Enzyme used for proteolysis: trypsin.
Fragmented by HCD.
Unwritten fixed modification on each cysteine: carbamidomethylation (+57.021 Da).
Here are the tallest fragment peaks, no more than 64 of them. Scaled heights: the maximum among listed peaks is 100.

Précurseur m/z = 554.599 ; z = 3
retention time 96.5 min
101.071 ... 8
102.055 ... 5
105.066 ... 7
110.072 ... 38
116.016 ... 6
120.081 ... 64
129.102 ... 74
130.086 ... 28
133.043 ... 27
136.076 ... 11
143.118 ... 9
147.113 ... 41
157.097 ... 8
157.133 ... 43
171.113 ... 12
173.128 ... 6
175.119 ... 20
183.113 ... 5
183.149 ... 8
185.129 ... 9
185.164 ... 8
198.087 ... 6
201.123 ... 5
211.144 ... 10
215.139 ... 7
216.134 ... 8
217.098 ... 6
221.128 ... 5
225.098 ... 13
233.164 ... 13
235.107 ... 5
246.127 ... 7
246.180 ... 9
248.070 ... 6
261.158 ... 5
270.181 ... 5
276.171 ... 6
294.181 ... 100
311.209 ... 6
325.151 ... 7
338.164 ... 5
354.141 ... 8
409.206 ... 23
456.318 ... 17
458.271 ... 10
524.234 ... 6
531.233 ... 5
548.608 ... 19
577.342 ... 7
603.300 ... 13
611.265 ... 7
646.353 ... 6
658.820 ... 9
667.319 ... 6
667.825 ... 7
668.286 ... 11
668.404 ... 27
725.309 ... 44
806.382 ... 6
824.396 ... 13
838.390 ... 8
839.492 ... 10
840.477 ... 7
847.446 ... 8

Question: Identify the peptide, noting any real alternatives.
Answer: SKLTFSCLGGSDN[+0.9840]FK, 0.99

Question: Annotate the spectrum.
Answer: 147.11 y1, 294.18 y2, 409.21 y3, 524.23 y4, 611.27 y5, 668.29 y6, 725.31 y7, 838.39 y8, 216.13 b2, 824.40 b7, 129.10 y1-H2O, 130.09 y1-NH3, 276.17 y2-H2O, 311.21 b3-H2O, 646.35 b6-H2O, 806.38 b7-H2O, 120.08 F immonium, 133.04 C(cam) immonium

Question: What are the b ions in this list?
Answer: b2 and b7.

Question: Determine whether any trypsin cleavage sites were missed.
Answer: 1, C-terminal to K2.